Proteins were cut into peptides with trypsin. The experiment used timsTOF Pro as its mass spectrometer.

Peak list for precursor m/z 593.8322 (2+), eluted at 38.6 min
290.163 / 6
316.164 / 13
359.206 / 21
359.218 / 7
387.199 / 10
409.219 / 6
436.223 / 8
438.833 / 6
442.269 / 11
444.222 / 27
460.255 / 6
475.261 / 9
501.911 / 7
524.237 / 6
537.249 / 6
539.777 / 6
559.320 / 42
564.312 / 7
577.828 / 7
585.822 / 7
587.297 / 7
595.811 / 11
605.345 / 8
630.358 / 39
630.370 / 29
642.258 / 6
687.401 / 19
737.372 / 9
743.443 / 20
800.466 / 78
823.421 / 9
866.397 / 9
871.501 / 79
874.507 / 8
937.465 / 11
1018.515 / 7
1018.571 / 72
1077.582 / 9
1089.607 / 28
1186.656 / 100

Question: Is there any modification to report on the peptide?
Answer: Nope.

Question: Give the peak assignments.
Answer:
316.16  b3
359.21  a4
387.20  b4
444.22  b5
559.32  y5
630.36  y6
743.44  y7
800.47  y8
871.50  y9
1018.57  y10
1089.61  y11
1186.66  parent

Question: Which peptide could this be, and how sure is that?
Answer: PAFAGIAGVVER
Estimated confidence: confident, 99%

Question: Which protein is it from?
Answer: Protein-glutamine gamma-glutamyltransferase-like C-terminal domain-containing protein (CCNA_03887, A0A0H3IA71), residues 166 to 177.

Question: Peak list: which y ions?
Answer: y5, y6, y7, y8, y9, y10 and y11.

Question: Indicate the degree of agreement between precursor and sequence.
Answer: Expected m/z 593.8326; deviation -0.6 ppm.